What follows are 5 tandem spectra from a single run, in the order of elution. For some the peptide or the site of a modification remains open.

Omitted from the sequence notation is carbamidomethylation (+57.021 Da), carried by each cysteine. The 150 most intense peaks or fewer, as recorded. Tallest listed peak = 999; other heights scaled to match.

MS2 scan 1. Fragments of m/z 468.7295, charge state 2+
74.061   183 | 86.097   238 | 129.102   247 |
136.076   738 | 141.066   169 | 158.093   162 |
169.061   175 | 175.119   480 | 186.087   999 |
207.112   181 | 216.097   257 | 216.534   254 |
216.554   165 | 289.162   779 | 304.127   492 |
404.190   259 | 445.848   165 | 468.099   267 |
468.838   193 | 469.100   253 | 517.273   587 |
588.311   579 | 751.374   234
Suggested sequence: ANYALN(+0.98)NR (0.90); ANYALNN(+0.98)R (0.10)
The fragments leave the site open.
Formula: C39H61N13O14 | Backbone bonds with an ion: 6 of 7
Matched peaks for the leading candidate: 186.087 (b2), 289.162 (y2), 136.076 (imm. Y), 517.273 (y4), 588.311 (y5), 175.119 (y1), 404.190 (y3), 86.097 (imm. L/I), 751.374 (y6), 169.061 (b2-NH3), 158.093 (a2)

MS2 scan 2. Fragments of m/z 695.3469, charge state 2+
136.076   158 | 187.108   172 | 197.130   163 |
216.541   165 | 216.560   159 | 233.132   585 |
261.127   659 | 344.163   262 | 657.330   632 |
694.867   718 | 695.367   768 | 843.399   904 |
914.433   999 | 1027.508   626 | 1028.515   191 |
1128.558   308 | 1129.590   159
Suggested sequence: M(+15.99)LTLAGEPNAEAR as its M+1 isotope (0.90)
Formula: C57H97N17O21S | Backbone bonds with an ion: 5 of 12
Matched peaks: 914.433 (y9), 843.399 (y8), 261.127 (b2), 657.330 (y6), 1027.508 (y10), 233.132 (a2), 1128.558 (y11), 344.163 (b3-H2O), 1028.515 (y10 isotope), 197.130 (b2-CH4SO)

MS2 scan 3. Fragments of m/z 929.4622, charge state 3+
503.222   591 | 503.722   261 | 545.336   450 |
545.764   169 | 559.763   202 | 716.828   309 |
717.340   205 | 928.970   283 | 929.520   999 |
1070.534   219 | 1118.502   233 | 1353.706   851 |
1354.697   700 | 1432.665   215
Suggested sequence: HDVTGVHDSGIWQPSVNYFTPLSTK as its M+1 isotope (0.60)
Matched peaks: 1353.706 (y12), 503.222 (b10^2+), 545.336 (y5), 716.828 (b13^2+), 503.722 (b10^2+ isotope), 1118.502 (b11), 1070.534 (y9), 1432.665 (b13), 559.763 (b11^2+)

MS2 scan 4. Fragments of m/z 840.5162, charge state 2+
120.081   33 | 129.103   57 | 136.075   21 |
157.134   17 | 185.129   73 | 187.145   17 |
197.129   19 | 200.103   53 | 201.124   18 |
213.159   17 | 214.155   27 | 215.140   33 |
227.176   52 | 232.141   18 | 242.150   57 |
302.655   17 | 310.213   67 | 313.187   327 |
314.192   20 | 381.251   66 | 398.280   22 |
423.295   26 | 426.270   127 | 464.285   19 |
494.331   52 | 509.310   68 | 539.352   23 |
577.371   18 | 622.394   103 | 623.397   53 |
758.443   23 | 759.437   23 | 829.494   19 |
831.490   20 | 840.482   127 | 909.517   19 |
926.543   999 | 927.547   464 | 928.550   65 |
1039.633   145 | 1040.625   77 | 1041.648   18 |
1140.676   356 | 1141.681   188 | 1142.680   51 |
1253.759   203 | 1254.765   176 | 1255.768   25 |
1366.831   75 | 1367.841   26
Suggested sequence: LAQILTIPGNVTLLGR as its M+1 isotope (0.99)
Formula: C76H135N21O21 | Backbone bonds with an ion: 8 of 15
Matched peaks: 926.543 (y9), 927.547 (y9 isotope), 1140.676 (y11), 313.187 (b3), 1253.759 (y12), 1141.681 (y11 isotope), 1254.765 (y12 isotope), 1039.633 (y10), 426.270 (b4), 622.394 (b6-H2O), 185.129 (b2), 928.550 (y9 2nd isotope), 242.150 (internal QI), 623.397 (b6-H2O isotope), 200.103 (internal AQ), 227.176 (internal IL), 1142.680 (y11 2nd isotope), 215.140 (internal LT), 214.155 (internal QI-CO), 1255.768 (y12 2nd isotope), 539.352 (b5), 398.280 (a4), 314.192 (b3 isotope), 909.517 (y9-NH3), 197.129 (internal LT-H2O), 829.494 (y8), 201.124 (internal VT), 232.141 (y2), 187.145 (internal LT-CO), 157.134 (a2)

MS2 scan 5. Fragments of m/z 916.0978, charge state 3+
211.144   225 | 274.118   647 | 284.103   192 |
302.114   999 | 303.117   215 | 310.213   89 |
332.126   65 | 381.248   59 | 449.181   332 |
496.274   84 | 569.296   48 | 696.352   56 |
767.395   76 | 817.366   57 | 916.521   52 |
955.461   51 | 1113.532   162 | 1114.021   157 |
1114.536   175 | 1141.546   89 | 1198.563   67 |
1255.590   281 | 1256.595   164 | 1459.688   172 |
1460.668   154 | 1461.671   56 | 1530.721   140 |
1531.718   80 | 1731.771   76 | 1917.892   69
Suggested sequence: DWFAPIVADAEAGFGGPLNCHEIMK as its M+1 isotope (0.90)
Formula: C124H181N31O36S2 | Backbone bonds with an ion: 9 of 24
Matched peaks: 302.114 (b2), 274.118 (a2), 449.181 (b3), 1255.590 (y11), 211.144 (internal PI), 303.117 (b2 isotope), 284.103 (b2-H2O), 1459.688 (y13), 1256.595 (y11 isotope), 1113.532 (y21^2+), 1530.721 (y14), 310.213 (internal PIV), 1141.546 (y9), 496.274 (internal PIVAD), 1531.718 (y14 isotope), 1198.563 (y10), 381.248 (internal APIV), 817.366 (y6)

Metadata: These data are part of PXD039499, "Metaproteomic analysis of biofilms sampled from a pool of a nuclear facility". Biofilms were scraped from the walls of a nuclear facility storage pool at four locations. Each sample was analysed once by metaproteomics to identify taxa and compare the functions of the two main genera. Sample conditions: organism: biofilm bacterial community (Sphingomonas, Caulobacter, Acidovorax); material: biofilm scraped from pool wall; setting: storage pool for radioactive materials in a nuclear facility. Digestion was done with trypsin. Spectrometer: Q Exactive HF.